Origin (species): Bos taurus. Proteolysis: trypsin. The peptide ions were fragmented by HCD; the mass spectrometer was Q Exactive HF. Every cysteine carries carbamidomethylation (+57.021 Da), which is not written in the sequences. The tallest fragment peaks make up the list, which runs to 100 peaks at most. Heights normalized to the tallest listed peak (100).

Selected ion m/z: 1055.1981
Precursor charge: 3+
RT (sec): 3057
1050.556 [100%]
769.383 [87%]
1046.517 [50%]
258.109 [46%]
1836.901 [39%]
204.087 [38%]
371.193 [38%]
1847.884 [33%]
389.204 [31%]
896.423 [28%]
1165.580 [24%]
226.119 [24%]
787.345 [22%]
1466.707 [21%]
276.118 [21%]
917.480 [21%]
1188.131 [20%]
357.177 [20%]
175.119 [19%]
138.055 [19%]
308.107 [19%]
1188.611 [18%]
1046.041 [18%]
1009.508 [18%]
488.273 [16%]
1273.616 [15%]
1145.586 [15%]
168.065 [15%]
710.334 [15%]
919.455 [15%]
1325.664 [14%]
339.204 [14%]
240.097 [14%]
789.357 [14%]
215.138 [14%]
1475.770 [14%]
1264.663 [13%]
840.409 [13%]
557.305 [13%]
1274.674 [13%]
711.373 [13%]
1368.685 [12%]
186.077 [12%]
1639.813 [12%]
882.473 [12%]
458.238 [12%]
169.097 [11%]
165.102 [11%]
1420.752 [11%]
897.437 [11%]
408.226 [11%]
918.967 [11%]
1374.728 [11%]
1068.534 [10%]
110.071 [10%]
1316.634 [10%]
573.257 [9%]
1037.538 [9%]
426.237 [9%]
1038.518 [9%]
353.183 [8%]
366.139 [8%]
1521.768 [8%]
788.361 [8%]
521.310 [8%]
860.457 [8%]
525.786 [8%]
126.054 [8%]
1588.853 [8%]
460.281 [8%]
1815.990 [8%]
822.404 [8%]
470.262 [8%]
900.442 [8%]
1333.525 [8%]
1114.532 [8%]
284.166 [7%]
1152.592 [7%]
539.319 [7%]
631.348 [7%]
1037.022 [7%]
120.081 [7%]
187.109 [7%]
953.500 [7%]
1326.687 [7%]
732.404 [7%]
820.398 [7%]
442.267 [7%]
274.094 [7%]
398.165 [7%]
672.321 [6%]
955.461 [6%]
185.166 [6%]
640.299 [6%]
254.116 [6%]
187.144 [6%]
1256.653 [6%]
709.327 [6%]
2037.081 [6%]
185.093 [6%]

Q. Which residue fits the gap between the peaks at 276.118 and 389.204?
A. The observed gap, 113.086, agrees with the residue mass of leucine or isoleucine (L/I), 113.084.

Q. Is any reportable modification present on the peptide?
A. No.

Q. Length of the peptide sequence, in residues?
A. 31 amino acid residues.

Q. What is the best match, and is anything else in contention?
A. SSTLVEGDPQLSLPSSVSDVDPALPDVSSHK (secure)

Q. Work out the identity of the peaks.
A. 458.238 [y4] | 557.305 [y5 +V] | 672.321 [y6 +D] | 769.383 [y7 +P] | 882.473 [y8 +L] | 953.500 [y9 +A] | 1050.556 [y10 +P] | 525.786 [y10++] | 1165.580 [y11 +D] | 1264.663 [y12 +V] | 1466.707 [y14 +SD] | 1836.901 [y18] | 918.967 [y18++] | 1188.131 [y23++] | 276.118 [b3 +SST] | 389.204 [b4 +L] | 488.273 [b5 +V] | 789.357 [b8 +EGD] | 258.109 [b3-H2O] | 371.193 [b4-H2O] | 470.262 [b5-H2O] | 460.281 [a5] | 339.204 [internal PQL] | 398.165 [internal GDPQ] | 426.237 [internal PQLS] | 442.267 [internal QLSL] | 539.319 [internal PQLSL] | 110.071 [imm(H)]

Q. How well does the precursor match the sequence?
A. The calculated m/z is 1055.1929, so the error is +4.9 ppm.

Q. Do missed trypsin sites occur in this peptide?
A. Zero.

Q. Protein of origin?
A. AHNAK nucleoprotein 2 (AHNAK2, A0A3Q1MK97), residues 4900 to 4930.